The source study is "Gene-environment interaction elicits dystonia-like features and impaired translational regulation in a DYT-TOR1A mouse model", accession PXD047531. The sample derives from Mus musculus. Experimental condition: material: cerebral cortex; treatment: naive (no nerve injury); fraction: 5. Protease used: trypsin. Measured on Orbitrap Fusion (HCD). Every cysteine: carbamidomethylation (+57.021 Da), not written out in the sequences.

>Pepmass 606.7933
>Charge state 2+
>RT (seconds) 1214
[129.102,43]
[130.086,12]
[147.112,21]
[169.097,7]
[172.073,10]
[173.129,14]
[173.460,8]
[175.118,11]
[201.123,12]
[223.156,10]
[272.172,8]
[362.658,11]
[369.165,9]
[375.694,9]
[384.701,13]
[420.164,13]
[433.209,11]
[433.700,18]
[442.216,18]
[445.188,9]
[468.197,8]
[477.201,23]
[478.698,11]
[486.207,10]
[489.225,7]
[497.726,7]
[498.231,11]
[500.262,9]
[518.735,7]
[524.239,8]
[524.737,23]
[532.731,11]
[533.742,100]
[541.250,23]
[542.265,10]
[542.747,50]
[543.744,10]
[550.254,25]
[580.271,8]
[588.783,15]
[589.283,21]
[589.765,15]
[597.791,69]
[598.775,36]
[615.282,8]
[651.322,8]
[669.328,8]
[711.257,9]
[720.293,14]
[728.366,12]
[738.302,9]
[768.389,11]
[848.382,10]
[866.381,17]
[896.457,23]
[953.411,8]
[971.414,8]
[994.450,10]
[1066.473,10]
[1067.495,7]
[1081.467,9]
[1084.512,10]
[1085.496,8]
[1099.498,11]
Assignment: LSEDVEQVKK with a calcium ion in place of two protons (+37.947 Da) (unlocalised), probable
Protein match: Syntaxin-1B (Stx1b, P61264)
Fragment annotation: y1-H2O (129.102) | y1-NH3 (130.086) | y1 (147.112) | a2 (173.129) | b2 (201.123) | y6-H2O++ (375.694) | y6++ (384.701) | y7-H2O++ (433.209) | y7-NH3++ (433.700) | y7++ (442.216) | b4 (445.188) | y8-H2O++ (497.726) | y8-NH3++ (498.231) | b9-H2O++ (524.737) | b9++ (533.742) | y9-H2O++ (541.250) | y9++ (550.254) | prec-H2O++ (597.791) | y5-H2O (651.322) | y5 (669.328) | b6 (711.257) | y6 (768.389) | y7-NH3 (866.381) | y8-H2O (994.450) | b9 (1066.473) | y9-H2O (1081.467) | y9 (1099.498)